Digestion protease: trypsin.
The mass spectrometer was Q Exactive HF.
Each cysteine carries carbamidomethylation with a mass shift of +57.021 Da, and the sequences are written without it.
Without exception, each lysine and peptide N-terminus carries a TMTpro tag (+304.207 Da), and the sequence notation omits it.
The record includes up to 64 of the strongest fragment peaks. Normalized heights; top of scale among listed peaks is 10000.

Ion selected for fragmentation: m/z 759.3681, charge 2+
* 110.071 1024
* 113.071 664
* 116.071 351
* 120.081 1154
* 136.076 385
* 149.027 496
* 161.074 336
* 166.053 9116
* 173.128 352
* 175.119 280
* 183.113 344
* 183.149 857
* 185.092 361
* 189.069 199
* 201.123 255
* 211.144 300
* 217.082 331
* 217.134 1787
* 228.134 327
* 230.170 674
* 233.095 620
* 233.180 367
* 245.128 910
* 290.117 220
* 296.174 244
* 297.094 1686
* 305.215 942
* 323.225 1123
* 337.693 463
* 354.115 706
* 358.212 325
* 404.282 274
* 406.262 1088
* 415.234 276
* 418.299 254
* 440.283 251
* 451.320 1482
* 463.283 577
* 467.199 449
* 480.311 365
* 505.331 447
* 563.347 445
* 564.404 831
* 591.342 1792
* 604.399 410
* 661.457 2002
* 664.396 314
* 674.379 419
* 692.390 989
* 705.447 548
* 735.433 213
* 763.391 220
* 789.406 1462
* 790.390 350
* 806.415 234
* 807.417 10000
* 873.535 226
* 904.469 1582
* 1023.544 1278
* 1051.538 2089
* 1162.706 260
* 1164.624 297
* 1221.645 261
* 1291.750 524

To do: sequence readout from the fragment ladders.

The uncharged mass of the precursor at m/z 759.3681 (2+) is 1516.722 Da.

y series from the C-terminal end, starting value H2O + H+ (19.018):
y1 166.053: +147.035 = M(+15.99)
y2 297.094: +131.041 = M
y3 354.115: +57.021 = G
y4 467.199: +113.084 = L/I
Interval from the last y ion to the full peptide (MH+): 1050.53 = a gap that this step does not resolve

Take a proton (1.007) as the start and read the b series from the N-terminus:
b1 406.262: +405.255 = T with the terminal +304.21
b2 463.283: +57.021 = G
b3 591.342: +128.059 = Q
b4 692.390: +101.048 = T
b5 807.417: +115.027 = D
b6 904.469: +97.052 = P
b7 1051.538: +147.069 = F
b8 1164.624: +113.086 = L/I
b9 1221.645: +57.021 = G
From the last b ion to the whole peptide (MH+ - H2O): 278.07 = a gap, perhaps D + Y, or M + M(+15.99)

The peptide assignment is TGQTDPFLGMM(ox), for which the calculated mass is 1516.723 Da. The masses do not tell L from I, so that choice is not read from the ladders.

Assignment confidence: 98%
Interpreted peaks:
166.053: y1
297.094: y2
354.115: y3
467.199: y4
406.262: b1
463.283: b2
591.342: b3
692.390: b4
807.417: b5
904.469: b6
1051.538: b7
1164.624: b8
1221.645: b9
233.095: y2-CH4SO
290.117: y3-CH4SO
674.379: b4-H2O
789.406: b5-H2O
790.390: b5-NH3
563.347: a3
664.396: a4
1023.544: a7
161.074: int GM-CO
189.069: int GM
217.082: int TD
217.134: int PF-CO
245.128: int PF
358.212: int PFL
415.234: int PFLG
120.081: Imm-F
305.215: whole tag